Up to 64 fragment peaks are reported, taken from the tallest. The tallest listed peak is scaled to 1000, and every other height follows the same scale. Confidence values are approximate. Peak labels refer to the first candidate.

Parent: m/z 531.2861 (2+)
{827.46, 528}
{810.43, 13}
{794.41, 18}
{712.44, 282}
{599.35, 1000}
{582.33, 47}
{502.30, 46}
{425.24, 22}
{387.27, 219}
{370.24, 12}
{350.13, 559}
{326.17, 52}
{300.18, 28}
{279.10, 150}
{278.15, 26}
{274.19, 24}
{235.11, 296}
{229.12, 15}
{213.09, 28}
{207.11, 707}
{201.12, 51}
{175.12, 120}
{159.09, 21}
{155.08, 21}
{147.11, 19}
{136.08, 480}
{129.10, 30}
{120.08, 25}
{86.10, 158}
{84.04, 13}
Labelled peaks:
L/I immonium: 86.10
Y immonium: 136.08
y(1): 175.12
DL-CO internal: 201.12
a(2): 207.11
PD internal: 213.09
DL internal: 229.12
b(2): 235.11
y(2): 274.19
YD internal: 279.10
y(5)++: 300.18
DLP internal: 326.17
b(3): 350.13
y(3)-NH3: 370.24
y(3): 387.27
PDLV internal: 425.24
y(4): 502.30
y(5)-NH3: 582.33
y(5): 599.35
y(6): 712.44
y(7)-NH3: 810.43
y(7): 827.46
Call: AYDLPDLVR
Confidence in the match: 0.99
PTMs: none
Calculated mass: 1060.5553 Da
Precursor error: +2.2 ppm
Explained intensity: 97%
From protein: Uncharacterized protein (SMACR_08204, A0A8S8ZES2)
Location: 131-139
Organism: Sordaria macrospora
Stretches of unproven order: A1-Y2

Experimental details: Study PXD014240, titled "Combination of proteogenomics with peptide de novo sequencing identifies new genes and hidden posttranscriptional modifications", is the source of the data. The specimen is from Sordaria macrospora. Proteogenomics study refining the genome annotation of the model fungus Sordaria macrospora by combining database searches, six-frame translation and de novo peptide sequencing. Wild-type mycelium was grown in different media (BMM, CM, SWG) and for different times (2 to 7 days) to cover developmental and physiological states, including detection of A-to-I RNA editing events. Sample conditions: strain: R19027 (wild type); genotype: wild type; genome: PRJNA391581; material: mycelium; time: 7 days; medium: BMM liquid medium; method: trypsin digestion, pH 8. The protease used was trypsin.